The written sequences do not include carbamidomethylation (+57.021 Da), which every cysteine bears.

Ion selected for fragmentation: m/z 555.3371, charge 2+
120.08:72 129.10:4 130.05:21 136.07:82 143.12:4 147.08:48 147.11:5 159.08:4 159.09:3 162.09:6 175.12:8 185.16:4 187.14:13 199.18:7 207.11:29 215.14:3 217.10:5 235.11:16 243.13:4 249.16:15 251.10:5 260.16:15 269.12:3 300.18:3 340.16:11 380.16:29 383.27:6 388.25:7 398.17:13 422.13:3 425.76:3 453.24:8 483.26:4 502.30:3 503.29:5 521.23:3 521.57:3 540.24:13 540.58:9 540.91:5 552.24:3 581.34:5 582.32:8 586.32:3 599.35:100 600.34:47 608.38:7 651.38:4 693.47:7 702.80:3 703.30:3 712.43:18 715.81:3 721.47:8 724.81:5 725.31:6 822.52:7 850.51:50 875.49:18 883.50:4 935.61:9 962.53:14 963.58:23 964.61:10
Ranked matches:
1. LIRPQLELQ - 99%
Mods: none; Molecular formula: C50H88N14O14; Mass error: -0.7 ppm; Share of listed intensity explained: 23%; Backbone bonds with an ion: 6 of 8; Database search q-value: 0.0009; Protein's organism: Caenorhabditis elegans; Order not shown by the fragments: P4-Q5
Peaks accounted for: y1 147.08; y2 260.16; y7 883.50; b3 383.27; b5 608.38; b6 721.47; b7 850.51; b7²⁺ 425.76; b8 963.58; y1-NH3 130.05; y2-NH3 243.13; a2 199.18; a6 693.47

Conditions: Source species: Caenorhabditis elegans. Conditions of this sample: material: embryos; treatment: heat stress (26 °C); extract: GFP-Trap immunoprecipitation. For digestion, trypsin was used. Data were collected with HCD fragmentation on Orbitrap Exploris 480.